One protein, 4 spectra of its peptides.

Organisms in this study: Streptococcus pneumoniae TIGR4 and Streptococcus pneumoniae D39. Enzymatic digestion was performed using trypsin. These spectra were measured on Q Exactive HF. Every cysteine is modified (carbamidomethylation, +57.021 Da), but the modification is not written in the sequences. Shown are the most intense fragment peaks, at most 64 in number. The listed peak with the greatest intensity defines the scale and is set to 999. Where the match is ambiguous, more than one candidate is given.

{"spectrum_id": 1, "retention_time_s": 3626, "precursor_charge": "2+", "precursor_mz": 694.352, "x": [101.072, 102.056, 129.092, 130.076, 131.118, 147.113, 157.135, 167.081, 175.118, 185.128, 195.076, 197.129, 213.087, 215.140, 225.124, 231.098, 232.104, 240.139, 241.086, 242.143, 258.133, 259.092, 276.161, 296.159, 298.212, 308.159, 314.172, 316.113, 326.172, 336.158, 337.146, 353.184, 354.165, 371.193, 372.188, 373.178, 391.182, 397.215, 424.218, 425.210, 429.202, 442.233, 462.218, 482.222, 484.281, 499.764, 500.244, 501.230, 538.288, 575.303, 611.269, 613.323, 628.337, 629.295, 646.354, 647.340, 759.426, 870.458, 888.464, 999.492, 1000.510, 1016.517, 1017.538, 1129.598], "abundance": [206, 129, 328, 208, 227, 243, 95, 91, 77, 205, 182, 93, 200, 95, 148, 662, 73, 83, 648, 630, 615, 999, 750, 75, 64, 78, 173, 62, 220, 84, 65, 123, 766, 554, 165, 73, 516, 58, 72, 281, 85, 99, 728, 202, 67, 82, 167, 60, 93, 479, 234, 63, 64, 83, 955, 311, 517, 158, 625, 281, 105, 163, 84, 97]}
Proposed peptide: EELQEIALADEK - almost certain
Assigned peaks: imm(Q) (101.072), a1 (102.056), y1 (147.113), internal IA-CO (157.135), internal IA (185.128), a2 (231.098), b2 (259.092), internal EIA-H2O (296.159), internal IAL (298.212), internal EIA (314.172), internal ADE (316.113), internal ELQ-H2O (353.184), b3-H2O (354.165), internal ELQ (371.193), y3 (391.182), y4 (462.218), b4-H2O (482.222), y9-H2O++ (499.764), y5 (575.303), b5-H2O (611.269), y6-H2O (628.337), y7 (759.426), y8-H2O (870.458), y8 (888.464), y9-NH3 (999.492), y9 (1016.517), y10 (1129.598)

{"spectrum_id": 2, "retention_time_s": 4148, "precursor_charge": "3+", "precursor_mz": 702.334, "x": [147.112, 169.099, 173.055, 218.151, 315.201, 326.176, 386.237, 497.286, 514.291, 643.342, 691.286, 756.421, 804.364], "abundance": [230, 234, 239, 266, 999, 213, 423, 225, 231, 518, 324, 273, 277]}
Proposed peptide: DGSFFHIETGEELEQAPAK - almost certain
Assigned peaks: y1 (147.112), b2 (173.055), y2 (218.151), y3 (315.201), y4 (386.237), y5 (514.291), y6 (643.342), b6 (691.286), y7 (756.421), b7 (804.364)

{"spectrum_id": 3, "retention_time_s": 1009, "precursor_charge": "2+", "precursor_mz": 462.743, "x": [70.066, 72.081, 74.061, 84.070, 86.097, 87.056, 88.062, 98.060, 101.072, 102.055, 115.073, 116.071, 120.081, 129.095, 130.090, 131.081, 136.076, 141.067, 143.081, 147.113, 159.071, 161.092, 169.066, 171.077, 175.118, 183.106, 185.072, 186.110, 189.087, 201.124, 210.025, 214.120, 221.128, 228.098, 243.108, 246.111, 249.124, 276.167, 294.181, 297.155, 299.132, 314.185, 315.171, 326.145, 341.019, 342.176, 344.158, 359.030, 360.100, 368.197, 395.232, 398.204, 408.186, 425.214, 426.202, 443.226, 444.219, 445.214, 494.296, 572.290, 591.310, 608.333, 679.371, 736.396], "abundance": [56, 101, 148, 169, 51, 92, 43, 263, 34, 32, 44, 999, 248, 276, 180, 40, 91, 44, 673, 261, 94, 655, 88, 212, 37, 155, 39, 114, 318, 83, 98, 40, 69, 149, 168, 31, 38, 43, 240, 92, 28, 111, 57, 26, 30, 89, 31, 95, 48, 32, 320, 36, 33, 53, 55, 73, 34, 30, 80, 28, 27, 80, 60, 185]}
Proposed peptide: STGANVTFK - almost certain
Assigned peaks: imm(V) (72.081), imm(T) (74.061), imm(N) (87.056), imm(F) (120.081), y1 (147.113), a2 (161.092), b2-H2O (171.077), b2 (189.087), b3-H2O (228.098), internal GAN (243.108), b3 (246.111), y2 (294.181), b4-H2O (299.132), internal GANV (342.176), internal TGAN (344.158), y3 (395.232), y4 (494.296), y5-NH3 (591.310), y5 (608.333), y6 (679.371), y7 (736.396)

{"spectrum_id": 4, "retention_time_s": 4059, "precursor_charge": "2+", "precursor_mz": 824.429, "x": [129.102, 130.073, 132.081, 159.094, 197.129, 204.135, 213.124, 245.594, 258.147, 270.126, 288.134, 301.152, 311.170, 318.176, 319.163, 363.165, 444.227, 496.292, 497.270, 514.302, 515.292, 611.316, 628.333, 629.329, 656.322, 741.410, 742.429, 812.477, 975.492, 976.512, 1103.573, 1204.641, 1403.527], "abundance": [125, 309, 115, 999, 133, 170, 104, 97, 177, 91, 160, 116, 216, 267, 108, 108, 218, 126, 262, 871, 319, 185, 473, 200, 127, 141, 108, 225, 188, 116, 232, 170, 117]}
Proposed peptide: TGVWTGAYAINPVNGK - almost certain
Assigned peaks: y1-H2O (129.102), imm(W) (159.094), internal PV (197.129), y2 (204.135), b3 (258.147), internal WT-H2O (270.126), internal WT (288.134), y3-NH3 (301.152), y3 (318.176), b4 (444.227), y5-NH3 (497.270), y5 (514.302), y6-NH3 (611.316), y12 (1204.641)

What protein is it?
Leucine--tRNA ligase (leuS, Q04MJ2, Streptococcus pneumoniae).

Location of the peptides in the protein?
STGANVTFK (227-235), TGVWTGAYAINPVNGK (303-318), DGSFFHIETGEELEQAPAK (592-610), EELQEIALADEK (796-807).

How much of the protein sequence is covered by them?
56 of 833 residues covered (7%).